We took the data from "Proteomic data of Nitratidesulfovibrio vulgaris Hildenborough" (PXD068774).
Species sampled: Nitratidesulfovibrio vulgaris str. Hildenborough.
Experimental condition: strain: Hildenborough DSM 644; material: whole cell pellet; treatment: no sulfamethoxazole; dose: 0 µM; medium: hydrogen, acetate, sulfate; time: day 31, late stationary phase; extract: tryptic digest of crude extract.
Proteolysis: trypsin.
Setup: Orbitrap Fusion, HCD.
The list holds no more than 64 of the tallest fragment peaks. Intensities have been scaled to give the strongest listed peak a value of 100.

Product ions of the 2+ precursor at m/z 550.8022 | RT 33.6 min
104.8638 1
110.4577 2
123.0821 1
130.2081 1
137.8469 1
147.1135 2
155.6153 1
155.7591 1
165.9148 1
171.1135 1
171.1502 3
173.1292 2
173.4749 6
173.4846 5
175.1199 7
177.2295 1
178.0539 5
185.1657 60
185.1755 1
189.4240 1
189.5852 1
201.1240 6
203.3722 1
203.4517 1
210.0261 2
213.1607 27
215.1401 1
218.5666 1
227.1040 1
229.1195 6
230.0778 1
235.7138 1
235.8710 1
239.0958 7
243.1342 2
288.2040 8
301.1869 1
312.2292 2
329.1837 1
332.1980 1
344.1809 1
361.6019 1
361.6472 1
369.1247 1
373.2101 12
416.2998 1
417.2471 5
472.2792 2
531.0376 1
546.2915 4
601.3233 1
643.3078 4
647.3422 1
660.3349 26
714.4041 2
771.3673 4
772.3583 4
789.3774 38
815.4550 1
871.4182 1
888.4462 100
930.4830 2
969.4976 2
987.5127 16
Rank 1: LVVENEELR
Posterior probability: 99%
Close rivals: none found
Molecular formula: C47H81N13O17; Calculated monoisotopic mass: 1099.5873 Da; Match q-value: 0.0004; From protein: Sigma-54 dependent transcriptional regulator/response regulator (DVU_1419, Q72C65); Residues: 122-130; Organism: Nitratidesulfovibrio vulgaris; Neutral mass: 1099.590 Da; Residues whose order the peaks leave open: none
Marked peaks: y(1) = 175.1199, a(2) = 185.1657, int(VE-28) = 201.1240, b(2) = 213.1607, int(EL-28) = 215.1401, int(VE) = 229.1195, int(EL) = 243.1342, y(2) = 288.2040, b(3) = 312.2292, y(3) = 417.2471, y(4) = 546.2915, y(5)-17 = 643.3078, y(5) = 660.3349, y(6)-18 = 771.3673, y(6)-17 = 772.3583, y(6) = 789.3774, y(7)-17 = 871.4182, y(7) = 888.4462, y(8)-18 = 969.4976, y(8) = 987.5127
Likely co-fragmented peptide: IGDTIEVPEK (2+, m/z 550.80): y(1) = 147.1135, b(2) = 171.1135, y(3) = 373.2101, y(4) = 472.2792, y(5) = 601.3233, y(6) = 714.4041, y(7) = 815.4550, y(8) = 930.4830